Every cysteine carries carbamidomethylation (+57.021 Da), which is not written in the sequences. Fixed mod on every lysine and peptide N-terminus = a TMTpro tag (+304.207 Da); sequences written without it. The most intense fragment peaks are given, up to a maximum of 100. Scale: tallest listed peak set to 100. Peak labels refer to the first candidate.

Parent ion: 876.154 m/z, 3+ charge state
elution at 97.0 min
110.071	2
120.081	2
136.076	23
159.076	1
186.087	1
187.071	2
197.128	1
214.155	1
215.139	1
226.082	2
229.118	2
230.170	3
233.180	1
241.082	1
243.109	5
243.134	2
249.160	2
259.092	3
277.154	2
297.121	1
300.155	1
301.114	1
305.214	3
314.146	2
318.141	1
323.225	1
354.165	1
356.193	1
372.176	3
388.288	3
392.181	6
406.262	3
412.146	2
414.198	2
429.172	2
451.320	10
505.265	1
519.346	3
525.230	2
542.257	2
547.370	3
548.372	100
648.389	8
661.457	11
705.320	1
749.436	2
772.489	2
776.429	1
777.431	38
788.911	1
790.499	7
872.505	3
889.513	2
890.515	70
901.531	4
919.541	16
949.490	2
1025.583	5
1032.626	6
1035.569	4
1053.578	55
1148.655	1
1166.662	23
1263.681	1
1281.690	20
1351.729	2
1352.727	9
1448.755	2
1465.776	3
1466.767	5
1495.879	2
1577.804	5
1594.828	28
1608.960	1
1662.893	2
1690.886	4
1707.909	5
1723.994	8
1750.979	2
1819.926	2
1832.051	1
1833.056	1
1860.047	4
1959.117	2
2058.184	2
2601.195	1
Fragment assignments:
y1 +K	451.32
y2 +P	548.37
y3 +L	661.46
y4 +E	790.50
y5 +E	919.54
y6 +I	1032.63
b1 +T	406.26
b2 +L	519.35
b3 +E	648.39
b4 +E	777.43
b5 +L	890.52
b6 +Y	1053.58
b7 +L	1166.66
b8 +D	1281.69
b9 +A	1352.73
b10 +N	1466.77
b11 +Q	1594.83
b12 +I	1707.91
y4-18	772.49
y5-18	901.53
b5-18	872.51
b6-18	1035.57
b7-18	1148.66
b8-18	1263.68
b10-18	1448.76
b11-17	1577.80
b12-17	1690.89
b13-17	1819.93
a4	749.44
a6	1025.58
internal-DA-28	159.08
internal-AN	186.09
internal-DA	187.07
internal-LE-28	215.14
internal-LD	229.12
internal-EE-18	241.08
internal-NQ	243.11
internal-LE	243.13
internal-LY-28	249.16
internal-EE	259.09
internal-LY	277.15
internal-LDA	300.16
internal-DAN	301.11
internal-ANQ	314.15
internal-LEE-18	354.17
internal-NQI	356.19
internal-LEE	372.18
internal-YLD	392.18
internal-LDAN	414.20
internal-DANQ	429.17
internal-LYLD	505.27
imm Y	136.08
whole tag	305.21
First choice: TLEELYLDANQIEELPK
How sure: very high, 99%
Bonds covered: 16 of 16
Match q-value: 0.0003
Measured neutral mass: 2625.440 Da

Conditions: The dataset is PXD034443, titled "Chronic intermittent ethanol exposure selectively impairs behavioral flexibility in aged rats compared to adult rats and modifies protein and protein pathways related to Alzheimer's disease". Source species: Rattus norvegicus. enzyme=trypsin. Measurements were performed with Q Exactive HF as the instrument.